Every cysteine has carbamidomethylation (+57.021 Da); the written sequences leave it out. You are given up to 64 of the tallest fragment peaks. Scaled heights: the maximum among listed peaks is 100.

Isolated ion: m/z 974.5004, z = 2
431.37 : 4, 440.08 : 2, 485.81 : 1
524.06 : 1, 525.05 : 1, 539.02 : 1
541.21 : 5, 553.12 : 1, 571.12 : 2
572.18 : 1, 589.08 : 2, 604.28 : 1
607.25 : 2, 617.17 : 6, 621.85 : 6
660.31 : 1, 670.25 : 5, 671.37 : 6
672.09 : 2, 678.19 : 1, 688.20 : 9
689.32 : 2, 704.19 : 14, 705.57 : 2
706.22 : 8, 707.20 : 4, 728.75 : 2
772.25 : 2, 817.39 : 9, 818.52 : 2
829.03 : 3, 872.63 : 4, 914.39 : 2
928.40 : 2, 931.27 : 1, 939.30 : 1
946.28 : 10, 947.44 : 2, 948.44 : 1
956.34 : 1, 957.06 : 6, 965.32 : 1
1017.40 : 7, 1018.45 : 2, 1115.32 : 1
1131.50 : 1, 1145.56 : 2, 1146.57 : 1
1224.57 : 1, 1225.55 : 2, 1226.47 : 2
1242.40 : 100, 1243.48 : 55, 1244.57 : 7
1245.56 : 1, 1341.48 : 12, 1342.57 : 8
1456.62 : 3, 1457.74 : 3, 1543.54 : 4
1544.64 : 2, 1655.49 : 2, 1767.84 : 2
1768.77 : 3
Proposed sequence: GFSLSDVPQAEISGEHLR(+6.02) [99%]
Modified residues: a heavy SILAC label on R18; Precursor mass error: +3.5 ppm; Cleavages seen: 12 of 17; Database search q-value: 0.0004; Protein match: Glypican-1 (Gpc1, Q9QZF2); Residues the ladder does not order: G1-F2, P8-Q9, G14-E15, H16-R18
Annotated peaks:
431.37	y3
617.17	y5
704.19	y6
817.39	y7
946.28	y8
1017.40	y9
1242.40	y11
621.85	y11++
1341.48	y12
671.37	y12++
1456.62	y13
1543.54	y14
772.25	y14++
829.03	y15++
872.63	y16++
706.22	b7
589.08	b6-H2O
688.20	b7-H2O
914.39	b9-NH3
689.32	b7-H2O M+1
707.20	b7 M+1
818.52	y7 M+1
947.44	y8 M+1
1018.45	y9 M+1
1243.48	y11 M+1
1342.57	y12 M+1
1457.74	y13 M+1
1544.64	y14 M+1

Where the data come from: Sample organism: Mus musculus. Experimental condition: strain: TtT/GF; material: cultured cells; silac mix: vehicle (light) and SB431542 TGFβ receptor I inhibitor (heavy); fraction: fraction 4. Proteins were digested with trypsin. The instrument was LTQ Orbitrap. Fragment tolerance: 0.5 m/z.